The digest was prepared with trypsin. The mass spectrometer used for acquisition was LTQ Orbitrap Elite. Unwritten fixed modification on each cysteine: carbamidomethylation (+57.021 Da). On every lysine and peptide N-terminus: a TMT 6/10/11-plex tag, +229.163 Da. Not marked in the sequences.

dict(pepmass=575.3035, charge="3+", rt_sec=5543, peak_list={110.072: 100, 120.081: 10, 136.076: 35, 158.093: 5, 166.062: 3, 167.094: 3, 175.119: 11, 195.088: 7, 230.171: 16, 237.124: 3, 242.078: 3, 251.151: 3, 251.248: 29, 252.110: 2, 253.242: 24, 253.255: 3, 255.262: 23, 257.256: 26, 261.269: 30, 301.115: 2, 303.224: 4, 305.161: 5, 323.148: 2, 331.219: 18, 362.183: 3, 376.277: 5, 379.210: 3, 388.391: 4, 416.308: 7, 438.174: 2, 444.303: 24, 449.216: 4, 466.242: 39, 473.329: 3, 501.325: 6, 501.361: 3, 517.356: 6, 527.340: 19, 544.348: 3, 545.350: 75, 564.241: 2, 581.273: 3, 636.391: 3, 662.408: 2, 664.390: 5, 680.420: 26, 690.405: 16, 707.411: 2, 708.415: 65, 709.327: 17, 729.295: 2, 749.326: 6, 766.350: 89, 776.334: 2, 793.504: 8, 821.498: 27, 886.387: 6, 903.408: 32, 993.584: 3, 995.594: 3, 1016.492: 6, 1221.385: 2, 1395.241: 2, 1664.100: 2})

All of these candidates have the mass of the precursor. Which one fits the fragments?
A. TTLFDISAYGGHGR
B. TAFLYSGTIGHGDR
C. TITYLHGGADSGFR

The answer is TITYLHGGADSGFR, option C.

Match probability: 99%
Peak labels: 110.072 [Imm-H], 766.350 [y8], 545.350 [b3], 708.415 [b4], 466.242 [y4], 136.076 [Imm-Y], 903.408 [y9], 821.498 [b5], 680.420 [a4], 444.303 [b2], 527.340 [b3-H2O], 331.219 [b1], 709.327 [y7], 690.405 [b4-H2O], 230.171 [whole tag], 175.119 [y1], 120.081 [Imm-F], 793.504 [a5], 195.088 [int HG], 416.308 [a2], 1016.492 [y10], 749.326 [y8-NH3], 886.387 [y9-NH3], 517.356 [a3], 305.161 [y2-NH3], 158.093 [y1-NH3], 449.216 [y4-NH3], 303.224 [a1], 581.273 [y5], 362.183 [y3-NH3], 167.094 [int HG-CO], 251.151 [int LH], 379.210 [y3], 301.115 [int GGAD], 323.148 [int HGGA], 252.110 [int HGG], 564.241 [y5-NH3]